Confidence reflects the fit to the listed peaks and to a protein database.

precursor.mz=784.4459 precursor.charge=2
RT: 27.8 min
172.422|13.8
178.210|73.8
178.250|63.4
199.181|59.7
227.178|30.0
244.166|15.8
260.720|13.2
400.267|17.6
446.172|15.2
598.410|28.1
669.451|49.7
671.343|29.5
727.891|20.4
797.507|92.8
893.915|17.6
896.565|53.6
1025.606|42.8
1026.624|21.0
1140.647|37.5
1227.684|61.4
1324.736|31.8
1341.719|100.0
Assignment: LINSDEVQAVVRPK
Est. probability: 99%
Modified residues: none
Elemental formula: C68H118N20O22
Calculated monoisotopic mass: 1566.8730 Da
Error: +2.7 ppm
Intensity explained: 72%
Bond coverage: 11 of 13
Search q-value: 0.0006
Source protein: Uncharacterized protein (I4F81_006008, A0ACC3C032)
Precursor neutral mass: 1566.877 Da
Order not shown by the fragments: P13-K14
Matched peaks:
- 244.166: y2
- 400.267: y3
- 598.410: y5
- 669.451: y6
- 797.507: y7
- 896.565: y8
- 1025.606: y9
- 1140.647: y10
- 1227.684: y11
- 1341.719: y12
- 727.891: y13++
- 227.178: b2
- 1324.736: b12
- 199.181: a2

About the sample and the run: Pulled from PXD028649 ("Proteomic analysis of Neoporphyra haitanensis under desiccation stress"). The sample was prepared from Pyropia haitanensis. Sample conditions: material: thalli; treatment: hydrated (control). The proteins were cleaved with trypsin. The peptide ions were fragmented by HCD; the mass spectrometer was Orbitrap Fusion Lumos.